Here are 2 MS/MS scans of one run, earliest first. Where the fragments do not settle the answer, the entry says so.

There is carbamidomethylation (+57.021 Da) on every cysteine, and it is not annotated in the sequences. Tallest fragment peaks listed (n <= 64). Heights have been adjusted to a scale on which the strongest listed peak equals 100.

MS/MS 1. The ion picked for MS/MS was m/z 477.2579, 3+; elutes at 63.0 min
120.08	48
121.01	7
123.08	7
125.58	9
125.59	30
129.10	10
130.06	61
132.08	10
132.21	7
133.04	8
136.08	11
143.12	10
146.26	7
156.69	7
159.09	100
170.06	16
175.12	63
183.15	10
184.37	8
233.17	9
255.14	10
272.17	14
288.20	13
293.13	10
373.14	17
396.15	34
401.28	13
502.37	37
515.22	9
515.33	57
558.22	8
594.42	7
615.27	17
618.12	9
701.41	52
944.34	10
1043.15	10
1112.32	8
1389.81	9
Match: DDILRDWNLIR with an M+1 precursor
Confidence: 0.99
Peaks accounted for:
120.08	48	none
121.01	7	none
123.08	7	none
125.58	9	none
125.59	30	none
129.10	10	none
130.06	61	none
132.08	10	none
132.21	7	none
133.04	8	none
136.08	11	none
143.12	10	none
146.26	7	none
156.69	7	none
159.09	100	immonium W
170.06	16	none
175.12	63	y1+
183.15	10	none
184.37	8	none
233.17	9	none
255.14	10	none
272.17	14	none
288.20	13	y2+
293.13	10	none
373.14	17	none
396.15	34	none
401.28	13	y3+
502.37	37	none
515.22	9	none
515.33	57	y4+
558.22	8	none
594.42	7	none
615.27	17	none
618.12	9	none
701.41	52	y5+
944.34	10	none
1043.15	10	none
1112.32	8	none
1389.81	9	none

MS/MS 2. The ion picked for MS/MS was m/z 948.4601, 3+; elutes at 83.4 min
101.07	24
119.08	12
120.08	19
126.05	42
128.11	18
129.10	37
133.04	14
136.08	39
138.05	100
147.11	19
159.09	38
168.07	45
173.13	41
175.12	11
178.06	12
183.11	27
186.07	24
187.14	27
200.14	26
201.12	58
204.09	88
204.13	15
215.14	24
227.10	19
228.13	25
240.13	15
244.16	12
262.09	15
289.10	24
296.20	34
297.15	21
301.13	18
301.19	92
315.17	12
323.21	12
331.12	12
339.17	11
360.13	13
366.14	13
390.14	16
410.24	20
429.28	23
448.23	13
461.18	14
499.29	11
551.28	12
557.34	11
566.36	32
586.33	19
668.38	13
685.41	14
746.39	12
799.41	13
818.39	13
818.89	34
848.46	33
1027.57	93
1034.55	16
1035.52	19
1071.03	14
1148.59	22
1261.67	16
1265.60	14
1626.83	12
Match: VTITCQASQDISN(deam)YLNWYQQKPGK
Confidence: 0.75
Alternative assignments: VTITCQASQ(deam)DISNYLNWYQQKPGK (0.10)
Peaks accounted for, assuming the first:
101.07	24	immonium Q
119.08	12	none
120.08	19	none
126.05	42	none
128.11	18	none
129.10	37	y1-H2O+
133.04	14	immonium C(cam)
136.08	39	immonium Y
138.05	100	none
147.11	19	y1+
159.09	38	immonium W
168.07	45	none
173.13	41	a2+
175.12	11	none
178.06	12	none
183.11	27	b2-H2O+
186.07	24	none
187.14	27	none
200.14	26	none
201.12	58	b2+
204.09	88	none
204.13	15	y2+
215.14	24	none
227.10	19	none
228.13	25	none
240.13	15	none
244.16	12	none
262.09	15	none
289.10	24	none
296.20	34	b3-H2O+
297.15	21	none
301.13	18	none
301.19	92	y3+
315.17	12	none
323.21	12	none
331.12	12	internal SQD
339.17	11	none
360.13	13	none
366.14	13	none
390.14	16	internal TCQ
410.24	20	none
429.28	23	y4+
448.23	13	none
461.18	14	internal TCQA
499.29	11	none
551.28	12	none
557.34	11	y5+
566.36	32	none
586.33	19	none
668.38	13	y6-NH3+
685.41	14	y6+
746.39	12	none
799.41	13	none
818.39	13	none
818.89	34	none
848.46	33	y7+
1027.57	93	none
1034.55	16	y8+
1035.52	19	none
1071.03	14	y18++
1148.59	22	y9+
1261.67	16	y10+
1265.60	14	y21++
1626.83	12	none

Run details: Species listed for the study: Mycobacterium tuberculosis and Homo sapiens. Conditions of this sample: extract: FASP tryptic digest. Digestion of the proteins employed trypsin. The instrument was Q Exactive, and the fragmentation method was HCD.